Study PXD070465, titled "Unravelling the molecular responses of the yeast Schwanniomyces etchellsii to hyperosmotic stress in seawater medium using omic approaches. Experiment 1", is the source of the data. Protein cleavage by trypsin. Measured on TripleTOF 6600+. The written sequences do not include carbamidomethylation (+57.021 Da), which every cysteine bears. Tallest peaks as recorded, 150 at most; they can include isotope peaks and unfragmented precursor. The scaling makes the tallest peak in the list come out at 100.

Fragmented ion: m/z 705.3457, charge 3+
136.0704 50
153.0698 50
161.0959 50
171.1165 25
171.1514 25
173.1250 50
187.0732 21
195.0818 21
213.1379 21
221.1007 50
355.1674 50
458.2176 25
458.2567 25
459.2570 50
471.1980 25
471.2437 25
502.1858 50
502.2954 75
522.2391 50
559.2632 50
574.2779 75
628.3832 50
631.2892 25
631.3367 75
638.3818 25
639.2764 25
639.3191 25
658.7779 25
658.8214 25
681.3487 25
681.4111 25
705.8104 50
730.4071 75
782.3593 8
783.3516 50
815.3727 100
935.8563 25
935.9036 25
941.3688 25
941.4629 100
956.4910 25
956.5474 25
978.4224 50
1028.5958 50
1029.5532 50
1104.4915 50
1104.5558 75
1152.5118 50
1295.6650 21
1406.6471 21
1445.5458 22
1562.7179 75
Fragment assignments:
  502.2954 y5+
  941.4629 y8+ +EFY
  471.2437 y8++
  1104.5558 y9+ +Y
  1406.6471 y12+ +NST
Best match: FSVFGLGNSTYEFYNAIGK
Assignment confidence: 60%
Next best: -
Observed mass: 2113.015 Da